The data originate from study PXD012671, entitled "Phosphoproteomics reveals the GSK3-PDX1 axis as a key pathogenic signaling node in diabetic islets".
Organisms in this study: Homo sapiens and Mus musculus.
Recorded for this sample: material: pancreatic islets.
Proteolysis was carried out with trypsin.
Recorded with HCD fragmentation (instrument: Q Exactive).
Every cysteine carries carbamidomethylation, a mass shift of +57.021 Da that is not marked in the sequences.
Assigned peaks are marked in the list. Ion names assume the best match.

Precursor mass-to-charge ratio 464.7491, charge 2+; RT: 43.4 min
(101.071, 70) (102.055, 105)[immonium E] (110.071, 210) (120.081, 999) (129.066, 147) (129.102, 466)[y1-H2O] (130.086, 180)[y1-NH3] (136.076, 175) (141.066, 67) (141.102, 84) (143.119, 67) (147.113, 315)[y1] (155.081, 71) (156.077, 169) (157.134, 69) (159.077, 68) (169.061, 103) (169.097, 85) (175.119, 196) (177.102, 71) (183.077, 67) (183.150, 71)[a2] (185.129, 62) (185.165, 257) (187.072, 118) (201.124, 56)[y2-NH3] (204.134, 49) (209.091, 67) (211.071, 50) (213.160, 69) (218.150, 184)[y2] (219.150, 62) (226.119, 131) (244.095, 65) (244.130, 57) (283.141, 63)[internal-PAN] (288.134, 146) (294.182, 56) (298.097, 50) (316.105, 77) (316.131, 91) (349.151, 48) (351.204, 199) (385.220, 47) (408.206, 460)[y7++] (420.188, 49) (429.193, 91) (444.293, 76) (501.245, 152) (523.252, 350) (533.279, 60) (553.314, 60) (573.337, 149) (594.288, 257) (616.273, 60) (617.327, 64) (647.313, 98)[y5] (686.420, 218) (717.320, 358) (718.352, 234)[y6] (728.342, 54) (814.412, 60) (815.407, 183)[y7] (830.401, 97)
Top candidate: LPANWEAK
Confidence: very high, 99%
Monoisotopic mass: 927.4814 Da; Error: +2.4 ppm; Bond coverage: 5 of 7; Residues the ladder does not order: N4-E6